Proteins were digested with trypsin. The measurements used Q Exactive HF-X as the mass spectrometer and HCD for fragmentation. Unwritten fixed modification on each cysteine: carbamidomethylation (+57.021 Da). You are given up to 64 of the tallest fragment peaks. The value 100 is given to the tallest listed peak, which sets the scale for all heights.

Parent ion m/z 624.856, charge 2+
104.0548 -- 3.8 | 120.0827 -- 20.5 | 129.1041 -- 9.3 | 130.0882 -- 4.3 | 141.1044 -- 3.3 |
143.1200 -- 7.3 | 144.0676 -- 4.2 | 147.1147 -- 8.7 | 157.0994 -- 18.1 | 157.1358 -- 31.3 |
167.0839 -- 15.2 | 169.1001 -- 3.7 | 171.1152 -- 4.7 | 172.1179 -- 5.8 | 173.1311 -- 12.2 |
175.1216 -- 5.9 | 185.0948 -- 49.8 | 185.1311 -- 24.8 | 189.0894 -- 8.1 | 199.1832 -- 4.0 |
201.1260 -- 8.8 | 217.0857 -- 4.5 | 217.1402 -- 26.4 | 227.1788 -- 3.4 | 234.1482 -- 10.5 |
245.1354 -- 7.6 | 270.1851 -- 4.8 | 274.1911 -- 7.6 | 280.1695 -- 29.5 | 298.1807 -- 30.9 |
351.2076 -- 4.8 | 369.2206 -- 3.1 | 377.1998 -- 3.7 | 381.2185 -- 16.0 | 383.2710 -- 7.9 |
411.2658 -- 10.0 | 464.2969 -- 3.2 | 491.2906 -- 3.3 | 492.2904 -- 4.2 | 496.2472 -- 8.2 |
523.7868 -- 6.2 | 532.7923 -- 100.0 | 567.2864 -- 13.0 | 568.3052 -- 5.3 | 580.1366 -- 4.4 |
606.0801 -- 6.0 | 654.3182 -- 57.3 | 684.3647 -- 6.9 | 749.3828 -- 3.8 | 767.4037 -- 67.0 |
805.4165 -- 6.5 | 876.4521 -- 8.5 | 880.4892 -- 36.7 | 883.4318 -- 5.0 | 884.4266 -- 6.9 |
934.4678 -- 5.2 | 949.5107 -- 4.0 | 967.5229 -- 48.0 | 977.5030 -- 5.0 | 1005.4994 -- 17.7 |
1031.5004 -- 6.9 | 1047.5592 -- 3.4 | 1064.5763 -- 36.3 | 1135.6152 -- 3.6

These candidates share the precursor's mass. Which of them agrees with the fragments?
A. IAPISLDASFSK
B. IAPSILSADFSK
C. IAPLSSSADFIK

Candidate B: IAPSILSADFSK.

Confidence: almost certain
Fragment ions: y10²⁺ 532.7923 | y7 767.4037 | y6 654.3182 | int PS 185.0948 | y9 967.5229 | y8 880.4892 | y10 1064.5763 | a2 157.1358 | int PSI 298.1807 | int PSI-H2O 280.1695 | b2 185.1311 | imm. F 120.0827 | int PS-CO 157.0994 | y3 381.2185 | int PS-H2O 167.0839 | y5 567.2864 | int SI-CO 173.1311 | y2 234.1482 | int PSIL 411.2658 | y1-H2O 129.1041 | int SI 201.1260 | y1 147.1147 | y4 496.2472 | y10-H2O²⁺ 523.7868 | y11²⁺ 568.3052 | b4-H2O 351.2076 | y1-NH3 130.0882 | int IL-CO 199.1832 | y9-H2O 949.5107 | int AP 169.1001 | y11 1135.6152 | y10-NH3 1047.5592 | int IL 227.1788 | int AP-CO 141.1044 | b5-H2O 464.2969 | b4 369.2206